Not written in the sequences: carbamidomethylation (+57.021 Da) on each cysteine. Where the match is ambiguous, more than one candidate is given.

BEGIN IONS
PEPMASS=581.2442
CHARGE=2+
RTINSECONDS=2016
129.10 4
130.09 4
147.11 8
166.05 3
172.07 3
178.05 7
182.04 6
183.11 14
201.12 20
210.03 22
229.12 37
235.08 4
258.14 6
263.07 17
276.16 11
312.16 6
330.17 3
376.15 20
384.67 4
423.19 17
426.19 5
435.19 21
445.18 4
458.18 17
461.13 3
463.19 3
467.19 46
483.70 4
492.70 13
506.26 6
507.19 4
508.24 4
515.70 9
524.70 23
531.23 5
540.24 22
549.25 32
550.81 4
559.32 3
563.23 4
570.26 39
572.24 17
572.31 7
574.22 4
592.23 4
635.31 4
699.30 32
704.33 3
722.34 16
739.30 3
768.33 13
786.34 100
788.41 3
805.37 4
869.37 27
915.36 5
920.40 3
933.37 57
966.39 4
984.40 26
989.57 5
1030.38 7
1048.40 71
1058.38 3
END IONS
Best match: LDM[+15.9949]SEFM[+15.9949]EK
Match confidence: 0.99
Mods: oxidation on M3 and oxidation on M7 | Molecular formula: C48H76N10O19S2 | Calculated monoisotopic mass: 1160.4730 Da | Error: +0.8 ppm | Matched intensity: 84% | Backbone bonds with an ion: 8 of 8 | Protein match: ATP-dependent Clp protease, ATP-binding subunit (clpC, A0A916NU19) | Location: 574-582 | Organism: Dehalococcoides mccartyi | Precursor neutral mass: 1160.474 Da
Peaks accounted for: 147.11 is y1, 276.16 is y2, 423.19 is y3, 570.26 is y4, 699.30 is y5, 786.34 is y6, 933.37 is y7, 467.19 is y7²⁺, 1048.40 is y8, 524.70 is y8²⁺, 229.12 is b2, 376.15 is b3, 463.19 is b4, 592.23 is b5, 739.30 is b6, 129.10 is y1-H2O, 130.09 is y1-NH3, 258.14 is y2-H2O, 506.26 is y4-CH4SO, 635.31 is y5-CH4SO, 722.34 is y6-CH4SO, 768.33 is y6-H2O, 384.67 is y6-H2O²⁺, 869.37 is y7-CH4SO, 915.36 is y7-H2O, 458.18 is y7-H2O²⁺, 984.40 is y8-CH4SO, 1030.38 is y8-H2O, 492.70 is y8-CH4SO²⁺, 515.70 is y8-H2O²⁺, 312.16 is b3-CH4SO, 445.18 is b4-H2O, 574.22 is b5-H2O, 201.12 is a2, 435.19 is a4, 549.25 is prec-CH4SO²⁺, 572.24 is prec-H2O²⁺, 235.08 is int M[+15.9949]S, 263.07 is int DM[+15.9949]

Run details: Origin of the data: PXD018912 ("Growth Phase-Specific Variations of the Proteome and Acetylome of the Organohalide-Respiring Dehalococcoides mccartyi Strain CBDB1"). Sample source (organism): Dehalococcoides mccartyi CBDB1. Experimental condition: strain: CBDB1; material: cells; medium: carbonate-buffered synthetic medium with acetate, hydrogen and 1,2,3-trichlorobenzene. The proteins were cleaved with trypsin.